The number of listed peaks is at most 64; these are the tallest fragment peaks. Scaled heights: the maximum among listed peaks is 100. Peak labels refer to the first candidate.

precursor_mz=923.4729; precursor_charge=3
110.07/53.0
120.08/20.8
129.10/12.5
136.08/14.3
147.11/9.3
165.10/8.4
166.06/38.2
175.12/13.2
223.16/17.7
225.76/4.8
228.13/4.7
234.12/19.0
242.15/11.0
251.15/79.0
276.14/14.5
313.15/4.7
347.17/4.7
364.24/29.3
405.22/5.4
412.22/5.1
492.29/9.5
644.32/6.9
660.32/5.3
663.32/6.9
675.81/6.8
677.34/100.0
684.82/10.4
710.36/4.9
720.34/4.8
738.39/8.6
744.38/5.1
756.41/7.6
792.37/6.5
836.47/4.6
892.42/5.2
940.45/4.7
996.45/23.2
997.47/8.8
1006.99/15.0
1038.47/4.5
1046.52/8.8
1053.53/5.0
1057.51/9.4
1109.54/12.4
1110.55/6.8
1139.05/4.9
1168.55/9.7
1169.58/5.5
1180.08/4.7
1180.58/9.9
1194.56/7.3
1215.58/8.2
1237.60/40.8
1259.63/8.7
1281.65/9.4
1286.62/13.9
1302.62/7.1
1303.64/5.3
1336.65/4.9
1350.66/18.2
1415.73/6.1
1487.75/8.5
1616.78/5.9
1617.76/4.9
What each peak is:
175.12: y1
677.34: y6
792.37: y7
996.45: y9
1109.54: y10
1180.58: y11
1237.60: y12
1350.66: y13
1487.75: y14
744.38: y14++
1616.78: y15
1006.99: y19++
1057.51: y20++
1139.05: y21++
1259.63: y23++
251.15: b2
364.24: b3
492.29: b4
756.41: b6
1053.53: b9
1281.65: b11
1046.52: b19++
660.32: y6-NH3
1194.56: y22-NH3++
738.39: b6-H2O
223.16: a2
242.15: internal LQ
405.22: internal LQY
110.07: imm H
120.08: imm F
136.08: imm Y
Suggested sequence: IHLQYTPEAVEHLGALGFDPNYGAR
Reliability: good
Not ruled out: none
Mods: none | Elemental formula: C126H186N34O37 | Theoretical neutral mass: 2767.3718 Da | Precursor error: +9.0 ppm | Share of listed intensity explained: 68% | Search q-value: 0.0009 | Measured neutral mass: 2767.397 Da

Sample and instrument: organism=Triticum aestivum. Conditions of this sample: material: protoplasts; genotype: transient expression of TaSGT1-GFP; treatment: bait TaSGT1-GFP; time: 16 h after transfection; extract: immunoprecipitation eluate. The peptides come from proteins digested with trypsin. For these spectra the fragmentation method was HCD.